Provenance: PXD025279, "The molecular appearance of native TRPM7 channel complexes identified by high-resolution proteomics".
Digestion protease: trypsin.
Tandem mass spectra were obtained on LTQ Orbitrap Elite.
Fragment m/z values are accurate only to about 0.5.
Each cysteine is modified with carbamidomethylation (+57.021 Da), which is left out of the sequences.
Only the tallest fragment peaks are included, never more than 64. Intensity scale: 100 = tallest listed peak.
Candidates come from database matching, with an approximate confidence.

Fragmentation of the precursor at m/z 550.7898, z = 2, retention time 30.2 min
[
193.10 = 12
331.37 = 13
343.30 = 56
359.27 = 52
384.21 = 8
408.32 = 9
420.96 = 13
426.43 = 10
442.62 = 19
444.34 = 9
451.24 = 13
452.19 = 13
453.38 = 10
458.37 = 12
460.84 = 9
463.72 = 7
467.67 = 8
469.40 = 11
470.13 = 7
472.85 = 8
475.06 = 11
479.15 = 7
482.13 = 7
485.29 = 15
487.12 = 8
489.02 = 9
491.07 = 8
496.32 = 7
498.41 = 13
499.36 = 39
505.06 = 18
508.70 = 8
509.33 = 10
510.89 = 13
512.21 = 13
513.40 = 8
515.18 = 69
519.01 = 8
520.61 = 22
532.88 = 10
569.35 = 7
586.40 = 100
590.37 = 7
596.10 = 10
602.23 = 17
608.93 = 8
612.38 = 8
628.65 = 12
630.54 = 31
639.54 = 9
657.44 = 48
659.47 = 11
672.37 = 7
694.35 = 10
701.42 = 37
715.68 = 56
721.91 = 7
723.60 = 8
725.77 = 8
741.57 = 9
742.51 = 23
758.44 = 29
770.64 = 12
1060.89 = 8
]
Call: TS[Formyl]NLASGVPAR
Match confidence: 35%
Alternatives: T[Formyl]SNLASGVPAR [30%]; [Formyl]-TSNLASGVPAR [25%]
The peaks do not settle the modification site.
Neutral mass: 1099.565 Da
Peak identities (best match):
343.30  y3
444.34  b4
499.36  y5
515.18  b5
569.35  y6-NH3
586.40  y6
602.23  b6
657.44  y7
659.47  b7
758.44  b8
770.64  y8